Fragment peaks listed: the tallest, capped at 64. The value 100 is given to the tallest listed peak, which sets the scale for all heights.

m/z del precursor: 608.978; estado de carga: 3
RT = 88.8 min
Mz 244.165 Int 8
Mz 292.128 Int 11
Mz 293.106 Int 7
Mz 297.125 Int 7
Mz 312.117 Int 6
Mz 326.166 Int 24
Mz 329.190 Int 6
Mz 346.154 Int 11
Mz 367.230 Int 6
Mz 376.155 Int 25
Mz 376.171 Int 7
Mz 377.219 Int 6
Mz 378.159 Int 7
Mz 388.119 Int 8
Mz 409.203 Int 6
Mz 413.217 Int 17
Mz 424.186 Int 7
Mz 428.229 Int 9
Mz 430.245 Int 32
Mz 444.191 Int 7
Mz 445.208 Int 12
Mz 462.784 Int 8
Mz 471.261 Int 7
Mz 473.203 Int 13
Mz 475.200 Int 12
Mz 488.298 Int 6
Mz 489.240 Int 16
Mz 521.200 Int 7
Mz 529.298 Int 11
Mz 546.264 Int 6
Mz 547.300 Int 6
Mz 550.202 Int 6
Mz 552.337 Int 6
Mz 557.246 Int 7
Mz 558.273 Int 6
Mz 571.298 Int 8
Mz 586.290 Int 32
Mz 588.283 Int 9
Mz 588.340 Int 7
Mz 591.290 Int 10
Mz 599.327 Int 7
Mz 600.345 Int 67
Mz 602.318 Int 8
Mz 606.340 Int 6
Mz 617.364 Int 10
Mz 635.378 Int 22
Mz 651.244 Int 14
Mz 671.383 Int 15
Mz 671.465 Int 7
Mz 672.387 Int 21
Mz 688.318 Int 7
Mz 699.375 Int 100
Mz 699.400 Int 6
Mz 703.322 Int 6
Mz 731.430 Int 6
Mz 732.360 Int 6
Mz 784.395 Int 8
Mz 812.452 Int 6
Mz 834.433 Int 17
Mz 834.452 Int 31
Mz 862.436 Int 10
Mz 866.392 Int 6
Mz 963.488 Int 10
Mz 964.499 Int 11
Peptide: LM(+15.99)DPLIYEYAGIWPK
Confidence: 0.95
Monoisotopic mass: 1823.9168 Da | Matched intensity: 52% | Bonds covered: 10 of 14 | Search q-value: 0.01 | Precursor neutral mass: 1823.912 Da
Annotation: [(244.165, "y2"), (430.245, "y3"), (600.345, "y5"), (671.383, "y6"), (834.452, "y7"), (963.488, "y8"), (376.155, "b3"), (473.203, "b4"), (586.290, "b5"), (699.375, "b6"), (862.436, "b7"), (413.217, "y3-NH3"), (635.378, "b6-CH4SO"), (445.208, "a4"), (292.128, "int. YAG"), (428.229, "int. AGIW"), (964.499, "y8 13C")]

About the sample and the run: The digest was prepared with trypsin. Acquired on timsTOF Pro.